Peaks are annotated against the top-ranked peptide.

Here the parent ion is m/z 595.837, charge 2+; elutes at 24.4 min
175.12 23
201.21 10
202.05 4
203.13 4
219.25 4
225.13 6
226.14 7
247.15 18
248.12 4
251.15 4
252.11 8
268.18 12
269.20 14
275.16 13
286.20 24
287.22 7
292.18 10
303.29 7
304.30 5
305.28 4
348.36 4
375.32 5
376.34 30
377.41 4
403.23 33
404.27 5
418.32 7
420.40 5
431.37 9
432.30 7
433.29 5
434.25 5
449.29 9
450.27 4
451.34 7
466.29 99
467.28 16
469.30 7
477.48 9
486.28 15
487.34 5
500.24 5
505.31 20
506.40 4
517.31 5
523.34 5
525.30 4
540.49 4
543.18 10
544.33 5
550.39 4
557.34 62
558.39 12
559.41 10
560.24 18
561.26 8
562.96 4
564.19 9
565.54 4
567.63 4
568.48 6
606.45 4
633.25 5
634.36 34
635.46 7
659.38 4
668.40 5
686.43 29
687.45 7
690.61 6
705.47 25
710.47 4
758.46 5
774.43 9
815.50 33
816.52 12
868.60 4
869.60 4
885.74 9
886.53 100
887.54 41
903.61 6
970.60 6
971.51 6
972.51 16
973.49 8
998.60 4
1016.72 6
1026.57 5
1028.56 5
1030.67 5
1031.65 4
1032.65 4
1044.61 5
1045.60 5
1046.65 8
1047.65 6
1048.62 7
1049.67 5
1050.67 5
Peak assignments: 175.12: y_1; 348.36: a_1; 376.34: b_1; 377.41: b_1 13C; 469.30: y_4-NH3; 486.28: y_4; 505.31: b_2; 506.40: b_2 13C; 557.34: y_5; 558.39: y_5 13C; 606.45: a_3; 634.36: b_3; 635.46: b_3 13C; 668.40: y_6-H2O; 686.43: y_6; 705.47: b_4; 774.43: a_5; 815.50: y_7; 816.52: y_7 13C; 903.61: b_6; 998.60: b_7-H2O; 1016.72: b_7
Possible peptides:
  [iTRAQ8plex]-AEEAPTLR	99%
Mods: an iTRAQ 8-plex tag on the N-terminus
Elemental formula: C44[13C]7H87N14[15N]O17
Intensity explained: 31%
Bonds covered: 6 of 7
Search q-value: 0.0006
Order not fixed by the main ion series: P5-T6

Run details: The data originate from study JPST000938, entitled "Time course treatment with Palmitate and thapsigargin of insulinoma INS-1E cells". Sample organism: Rattus rattus. Sample details: material: INS-1E insulinoma cells; strain: INS-1E. Digest: trypsin. Precursors were fragmented using CID; instrument: LTQ Orbitrap Velos. The fragment scans are low resolution (about ±0.5 m/z).